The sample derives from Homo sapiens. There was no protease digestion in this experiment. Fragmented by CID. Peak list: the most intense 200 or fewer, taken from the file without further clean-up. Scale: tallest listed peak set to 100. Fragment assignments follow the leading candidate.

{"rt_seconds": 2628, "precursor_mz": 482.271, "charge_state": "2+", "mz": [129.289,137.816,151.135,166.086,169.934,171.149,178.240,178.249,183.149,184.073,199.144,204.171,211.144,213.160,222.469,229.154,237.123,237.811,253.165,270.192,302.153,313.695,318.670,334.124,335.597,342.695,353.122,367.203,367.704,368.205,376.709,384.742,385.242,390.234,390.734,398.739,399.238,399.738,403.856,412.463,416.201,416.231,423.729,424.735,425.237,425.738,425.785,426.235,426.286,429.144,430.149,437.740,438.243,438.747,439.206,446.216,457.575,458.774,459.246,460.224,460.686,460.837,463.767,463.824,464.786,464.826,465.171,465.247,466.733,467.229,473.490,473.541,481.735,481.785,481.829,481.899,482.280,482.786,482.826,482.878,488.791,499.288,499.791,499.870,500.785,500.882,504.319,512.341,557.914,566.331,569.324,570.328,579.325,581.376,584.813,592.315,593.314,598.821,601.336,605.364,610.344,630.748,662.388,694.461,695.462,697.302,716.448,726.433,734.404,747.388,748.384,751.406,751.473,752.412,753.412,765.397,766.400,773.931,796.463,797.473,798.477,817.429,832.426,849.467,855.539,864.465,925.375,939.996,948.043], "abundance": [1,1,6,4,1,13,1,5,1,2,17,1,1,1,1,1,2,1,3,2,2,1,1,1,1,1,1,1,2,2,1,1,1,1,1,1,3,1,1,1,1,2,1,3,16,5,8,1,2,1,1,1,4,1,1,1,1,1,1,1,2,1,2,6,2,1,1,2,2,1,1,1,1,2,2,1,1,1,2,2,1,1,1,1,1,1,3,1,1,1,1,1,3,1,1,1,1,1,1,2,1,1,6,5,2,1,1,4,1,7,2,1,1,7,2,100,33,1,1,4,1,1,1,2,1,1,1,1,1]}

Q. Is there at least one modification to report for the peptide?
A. No modifications to list.

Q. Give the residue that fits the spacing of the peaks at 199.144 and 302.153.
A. Measured gap 103.009 versus residue mass 103.009: a match to cysteine (C).

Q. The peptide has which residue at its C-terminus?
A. That is lysine (K).

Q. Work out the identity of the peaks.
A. {"504.319": "y4", "605.364": "y5", "662.388": "y6", "765.397": "y7", "864.465": "y8", "199.144": "b2", "302.153": "b3", "460.224": "b5", "817.429": "b8", "390.234": "y3-17", "747.388": "y7-18", "423.729": "y8-18(2+)", "171.149": "a2", "183.149": "int PL-28", "211.144": "int PL", "748.384": "y7-18 isotope", "766.400": "y7 isotope"}

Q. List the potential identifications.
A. VVCGTPLFK
Conf.: very strong, 99%